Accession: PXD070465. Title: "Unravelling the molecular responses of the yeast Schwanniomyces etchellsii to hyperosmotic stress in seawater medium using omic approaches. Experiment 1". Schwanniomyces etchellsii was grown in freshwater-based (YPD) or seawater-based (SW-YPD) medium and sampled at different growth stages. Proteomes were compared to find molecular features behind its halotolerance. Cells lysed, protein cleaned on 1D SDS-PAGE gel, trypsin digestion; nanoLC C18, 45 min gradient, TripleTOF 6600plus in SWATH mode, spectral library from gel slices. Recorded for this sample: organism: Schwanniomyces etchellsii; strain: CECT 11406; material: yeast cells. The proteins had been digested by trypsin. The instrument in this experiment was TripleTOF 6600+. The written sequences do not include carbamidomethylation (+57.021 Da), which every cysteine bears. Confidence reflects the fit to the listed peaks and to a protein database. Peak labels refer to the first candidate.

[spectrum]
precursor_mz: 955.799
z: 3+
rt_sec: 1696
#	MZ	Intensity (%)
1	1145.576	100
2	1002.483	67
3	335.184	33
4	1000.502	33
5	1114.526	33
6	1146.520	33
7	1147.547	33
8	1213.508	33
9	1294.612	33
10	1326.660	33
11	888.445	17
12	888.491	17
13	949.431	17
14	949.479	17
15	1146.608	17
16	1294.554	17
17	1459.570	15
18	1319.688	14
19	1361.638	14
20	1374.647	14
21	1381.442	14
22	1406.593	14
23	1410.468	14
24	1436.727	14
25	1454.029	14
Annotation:
ion	m/z
y8	888.445
y9 +N	1002.483
y11 +EY	1294.612
b10	1145.576
b19^2	1114.526
y10-H2O	1147.547
y12-NH3	1406.593
Putative peptide: TIQDKEPSFVPLSEEYNYSFGVTSK (60%)